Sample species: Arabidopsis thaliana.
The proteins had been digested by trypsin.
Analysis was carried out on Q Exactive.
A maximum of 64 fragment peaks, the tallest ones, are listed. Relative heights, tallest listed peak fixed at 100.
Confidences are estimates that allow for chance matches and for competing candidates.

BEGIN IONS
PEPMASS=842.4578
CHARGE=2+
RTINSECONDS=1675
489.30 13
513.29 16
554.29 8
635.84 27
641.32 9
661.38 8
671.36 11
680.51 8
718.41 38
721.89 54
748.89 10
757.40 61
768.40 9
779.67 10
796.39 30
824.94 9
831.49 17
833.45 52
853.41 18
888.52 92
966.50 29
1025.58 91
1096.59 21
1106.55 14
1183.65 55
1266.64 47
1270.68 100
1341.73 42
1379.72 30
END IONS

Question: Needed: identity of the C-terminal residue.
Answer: K (lysine).

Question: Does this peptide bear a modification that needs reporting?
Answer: Modifications to report: none.

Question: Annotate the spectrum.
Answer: 489.30 [y5], 661.38 [y7 +TA], 718.41 [y8 +G], 831.49 [y9 +L], 888.52 [y10 +G], 1025.58 [y11 +H], 513.29 [y11^2+], 1096.59 [y12 +A], 1183.65 [y13 +S], 1270.68 [y14 +S], 635.84 [y14^2+], 1341.73 [y15 +A], 671.36 [y15^2+], 721.89 [y16^2+ +T], 757.40 [y17^2+ +A], 796.39 [b9], 853.41 [b10 +G], 966.50 [b11 +L], 1266.64 [b15], 1379.72 [b16 +L], 748.89 [y17-NH3^2+], 641.32 [b8-H2O], 1106.55 [b13-H2O], 768.40 [a9], 833.45 [parent-H2O^2+]

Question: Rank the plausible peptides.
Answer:
* GIATASSAHGLGTAALSAK	very high